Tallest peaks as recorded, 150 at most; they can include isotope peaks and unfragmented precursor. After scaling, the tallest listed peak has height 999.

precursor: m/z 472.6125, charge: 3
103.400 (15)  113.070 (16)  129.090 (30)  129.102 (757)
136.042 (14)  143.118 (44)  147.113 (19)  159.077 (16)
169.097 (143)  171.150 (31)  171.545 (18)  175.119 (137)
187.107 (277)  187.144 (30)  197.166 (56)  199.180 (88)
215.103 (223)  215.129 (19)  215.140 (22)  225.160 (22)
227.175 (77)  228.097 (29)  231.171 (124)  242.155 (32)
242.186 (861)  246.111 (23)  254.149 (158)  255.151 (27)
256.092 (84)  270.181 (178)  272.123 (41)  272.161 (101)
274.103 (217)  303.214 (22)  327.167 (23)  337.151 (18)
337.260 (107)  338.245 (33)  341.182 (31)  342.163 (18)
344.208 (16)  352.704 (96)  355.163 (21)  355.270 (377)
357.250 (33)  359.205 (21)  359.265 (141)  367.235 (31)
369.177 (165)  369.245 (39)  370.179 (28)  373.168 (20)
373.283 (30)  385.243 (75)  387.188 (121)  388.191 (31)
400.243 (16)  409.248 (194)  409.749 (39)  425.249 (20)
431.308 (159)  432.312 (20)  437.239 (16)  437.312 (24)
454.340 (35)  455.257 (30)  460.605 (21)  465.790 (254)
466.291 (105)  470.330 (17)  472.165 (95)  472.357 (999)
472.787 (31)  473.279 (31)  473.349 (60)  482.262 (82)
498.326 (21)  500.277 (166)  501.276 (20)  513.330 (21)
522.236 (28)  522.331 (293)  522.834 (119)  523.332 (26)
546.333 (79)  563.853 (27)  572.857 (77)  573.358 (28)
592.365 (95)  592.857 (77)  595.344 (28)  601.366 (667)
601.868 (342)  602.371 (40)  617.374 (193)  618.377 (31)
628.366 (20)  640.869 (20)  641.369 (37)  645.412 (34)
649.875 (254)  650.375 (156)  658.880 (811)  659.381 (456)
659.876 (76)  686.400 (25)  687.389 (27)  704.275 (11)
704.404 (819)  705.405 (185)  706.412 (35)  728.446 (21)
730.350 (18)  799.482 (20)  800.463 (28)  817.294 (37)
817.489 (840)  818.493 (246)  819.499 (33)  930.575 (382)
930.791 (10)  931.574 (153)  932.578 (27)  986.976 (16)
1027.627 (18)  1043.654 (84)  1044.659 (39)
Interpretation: VDGTLLLSADKKR (confidence 0.99)
Modifications: none
Formula: C61H110N18O20
Mass error: +0.9 ppm
Share of listed intensity explained: 63%
Bond coverage: 12 of 12
Protein: Glycoside hydrolase family 31 (Amuc_1008, B2UQU9)
Taxon: Akkermansia muciniphila
Measured neutral mass: 1414.816 Da
Order not fixed by the main ion series: none
Explained peaks: 159.077 -> internal GT, 175.119 -> y1, 187.107 -> a2, 187.144 -> internal TL-CO, 199.180 -> internal LL-CO, 215.103 -> b2, 215.140 -> internal TL, 227.175 -> internal LL, 254.149 -> internal GTL-H2O, 255.151 -> internal GTL-H2O isotope, 256.092 -> internal DGT-H2O, 272.123 -> b3, 272.161 -> internal GTL, 274.103 -> internal DGT, 303.214 -> y2, 352.704 -> y6(2+), 355.163 -> b4-H2O, 373.168 -> b4, 385.243 -> internal GTLL, 387.188 -> internal DGTL, 388.191 -> internal DGTL isotope, 400.243 -> y7-H2O(2+), 409.248 -> y7(2+), 409.749 -> y7(2+) isotope, 431.308 -> y3, 432.312 -> y3 isotope, 465.790 -> y8(2+), 466.291 -> y8(2+) isotope, 513.330 -> y9-H2O(2+), 522.331 -> y9(2+), 522.834 -> y9(2+) isotope, 523.332 -> y9(2+) 2nd isotope, 546.333 -> y4, 563.853 -> y10-H2O(2+), 572.857 -> y10(2+), 573.358 -> y10(2+) isotope, 592.365 -> y11-H2O(2+), 592.857 -> y11-NH3(2+), 601.366 -> y11(2+), 601.868 -> y11(2+) isotope, 602.371 -> y11(2+) 2nd isotope, 617.374 -> y5, 618.377 -> y5 isotope, 649.875 -> y12-H2O(2+), 650.375 -> y12-H2O(2+) isotope, 658.880 -> y12(2+), 659.381 -> y12(2+) isotope, 659.876 -> y12(2+) 2nd isotope, 686.400 -> y6-H2O, 704.404 -> y6, 705.405 -> y6 isotope, 706.412 -> y6 2nd isotope, 799.482 -> y7-H2O, 800.463 -> y7-NH3, 817.489 -> y7, 818.493 -> y7 isotope, 819.499 -> y7 2nd isotope, 930.575 -> y8, 931.574 -> y8 isotope, 932.578 -> y8 2nd isotope, 1043.654 -> y9, 1044.659 -> y9 isotope

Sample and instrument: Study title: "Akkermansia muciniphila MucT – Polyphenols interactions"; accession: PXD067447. The sample was obtained from Akkermansia muciniphila ATCC BAA-835. Sample details: strain: MucT (ATCC BAA-835); material: cells; medium: basal medium; treatment: vehicle control; time: 12 h. Proteins were cut into peptides with trypsin. MS/MS on Orbitrap Exploris 480, fragmentation by HCD.